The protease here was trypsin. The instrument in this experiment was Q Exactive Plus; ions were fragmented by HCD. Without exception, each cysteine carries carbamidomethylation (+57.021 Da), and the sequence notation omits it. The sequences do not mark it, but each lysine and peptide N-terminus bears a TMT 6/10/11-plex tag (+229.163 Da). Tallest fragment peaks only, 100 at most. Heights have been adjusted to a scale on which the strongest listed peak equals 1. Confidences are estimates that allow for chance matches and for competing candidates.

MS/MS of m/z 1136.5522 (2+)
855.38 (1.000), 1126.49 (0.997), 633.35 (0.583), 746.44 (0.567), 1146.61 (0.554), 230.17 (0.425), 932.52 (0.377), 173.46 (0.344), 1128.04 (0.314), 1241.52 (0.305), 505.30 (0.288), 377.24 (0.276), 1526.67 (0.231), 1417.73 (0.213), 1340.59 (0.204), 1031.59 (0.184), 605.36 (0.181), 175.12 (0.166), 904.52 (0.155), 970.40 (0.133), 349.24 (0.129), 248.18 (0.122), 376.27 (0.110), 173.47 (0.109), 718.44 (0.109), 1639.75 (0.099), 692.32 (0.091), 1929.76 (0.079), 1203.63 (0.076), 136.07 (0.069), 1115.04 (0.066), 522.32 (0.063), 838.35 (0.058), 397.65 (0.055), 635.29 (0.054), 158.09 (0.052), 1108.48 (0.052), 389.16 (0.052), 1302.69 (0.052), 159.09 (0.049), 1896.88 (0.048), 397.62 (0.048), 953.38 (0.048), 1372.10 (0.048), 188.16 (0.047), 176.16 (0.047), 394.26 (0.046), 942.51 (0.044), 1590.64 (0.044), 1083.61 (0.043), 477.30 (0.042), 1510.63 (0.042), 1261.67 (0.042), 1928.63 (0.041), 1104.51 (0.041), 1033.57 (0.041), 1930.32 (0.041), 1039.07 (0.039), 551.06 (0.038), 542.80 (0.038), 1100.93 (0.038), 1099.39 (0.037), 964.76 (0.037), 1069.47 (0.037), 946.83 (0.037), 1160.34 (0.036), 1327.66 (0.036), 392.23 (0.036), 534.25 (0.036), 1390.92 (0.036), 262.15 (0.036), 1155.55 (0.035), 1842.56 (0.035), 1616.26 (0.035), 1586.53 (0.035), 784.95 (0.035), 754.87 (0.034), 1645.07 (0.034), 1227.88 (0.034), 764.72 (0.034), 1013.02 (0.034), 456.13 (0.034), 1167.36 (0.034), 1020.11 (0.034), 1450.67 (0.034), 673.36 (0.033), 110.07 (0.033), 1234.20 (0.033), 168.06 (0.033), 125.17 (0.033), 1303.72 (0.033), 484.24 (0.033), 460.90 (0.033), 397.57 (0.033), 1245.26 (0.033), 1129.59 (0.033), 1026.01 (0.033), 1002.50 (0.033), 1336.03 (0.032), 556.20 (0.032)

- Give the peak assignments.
  855.38: y7
1126.49: y10
633.35: b3
746.44: b4
1146.61: b7
230.17: intact tag
932.52: b5
1128.04: precursor-NH3^2
1241.52: y11
505.30: b2
377.24: b1
1526.67: y13
1417.73: b10
1340.59: y12
1031.59: b6
605.36: a3
175.12: y1
904.52: a5
970.40: y8
349.24: a1
718.44: a4
1639.75: y14
692.32: y6
1203.63: b8
136.07: Y immonium
838.35: y7-NH3
635.29: y5
158.09: y1-NH3
1108.48: y10-H2O
389.16: y3-NH3
159.09: W immonium
953.38: y8-NH3
477.30: a2
1069.47: y9
534.25: y4
1129.59: b7-NH3

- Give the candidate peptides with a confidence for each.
  FQQLWVDGVDYGTQCAR [secure, 99%]

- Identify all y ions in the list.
  y1, y4, y5, y6, y7, y8, y9, y10, y11, y12, y13 and y14.

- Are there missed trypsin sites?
  None were missed.

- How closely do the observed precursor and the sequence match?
  The m/z should be 1136.5545 in theory, so the error is -2.1 ppm.

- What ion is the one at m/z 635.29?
  The signal at m/z 635.29 corresponds to y5, namely the last 5 residues (TQCAR), charge 1+.